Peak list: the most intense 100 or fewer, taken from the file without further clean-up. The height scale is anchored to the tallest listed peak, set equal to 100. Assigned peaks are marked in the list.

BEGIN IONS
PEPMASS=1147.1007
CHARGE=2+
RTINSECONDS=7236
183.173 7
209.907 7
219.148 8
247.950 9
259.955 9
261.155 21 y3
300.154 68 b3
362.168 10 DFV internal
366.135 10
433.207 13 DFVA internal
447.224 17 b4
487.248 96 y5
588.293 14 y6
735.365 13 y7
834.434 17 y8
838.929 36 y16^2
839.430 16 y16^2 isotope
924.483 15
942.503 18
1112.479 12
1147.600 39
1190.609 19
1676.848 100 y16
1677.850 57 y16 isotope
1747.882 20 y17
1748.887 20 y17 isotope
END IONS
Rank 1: ALDFVAPGNGKFELVFTPEGGK
Probability: 0.90
Monoisotopic mass: 2292.1790 Da
Precursor mass error: +3.4 ppm
Intensity explained: 77%
Backbone bonds with an ion: 9 of 21
From protein: Isocitrate dehydrogenase [NADP] (MEDL_67662, A0A8S3VHW6)
Observed mass: 2292.187 Da
Stretches of unproven order: A1-D3, P7-L14, P18-E19, G20-K22

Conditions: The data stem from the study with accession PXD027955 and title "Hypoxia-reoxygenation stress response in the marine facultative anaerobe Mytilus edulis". Species: Mytilus edulis. Sample details: material: digestive gland mitochondria; extract: phosphoprotein enrichment; treatment: normoxic control. The digesting enzyme was trypsin. Mass spectrometer: Q Exactive.